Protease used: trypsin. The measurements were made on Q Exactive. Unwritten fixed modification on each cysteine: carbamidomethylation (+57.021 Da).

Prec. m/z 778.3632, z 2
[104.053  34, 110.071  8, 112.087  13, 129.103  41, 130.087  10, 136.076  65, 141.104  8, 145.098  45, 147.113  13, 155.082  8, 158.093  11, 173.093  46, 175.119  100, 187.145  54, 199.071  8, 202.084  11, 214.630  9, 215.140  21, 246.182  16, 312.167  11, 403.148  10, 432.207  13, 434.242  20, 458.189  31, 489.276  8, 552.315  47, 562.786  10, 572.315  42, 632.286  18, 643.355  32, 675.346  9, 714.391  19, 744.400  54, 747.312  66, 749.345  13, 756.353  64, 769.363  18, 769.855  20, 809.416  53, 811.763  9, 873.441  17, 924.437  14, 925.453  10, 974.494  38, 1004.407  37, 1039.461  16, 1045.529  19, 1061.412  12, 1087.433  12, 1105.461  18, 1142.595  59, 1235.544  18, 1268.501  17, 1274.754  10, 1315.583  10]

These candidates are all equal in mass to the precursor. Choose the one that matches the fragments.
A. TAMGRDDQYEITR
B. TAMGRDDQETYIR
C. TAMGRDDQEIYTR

B = TAMGRDDQETYIR. The matched b and y ions number 7 for A, 11 for B and 9 for C.

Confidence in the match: near certain, 99%
Peaks accounted for:
mz,ion
104.053,immonium M
112.087,immonium R-NH3
136.076,immonium Y
145.098,a2
155.082,b2-H2O
158.093,y1-NH3
173.093,b2
175.119,y1
434.242,y3-NH3
552.315,y4
632.286,b6
747.312,b7
769.363,p-H2O 2+
769.855,p-NH3 2+
809.416,y6
924.437,y7
1004.407,b9
1039.461,y8
1087.433,b10-H2O
1105.461,b10
1235.544,y10-NH3
1268.501,b11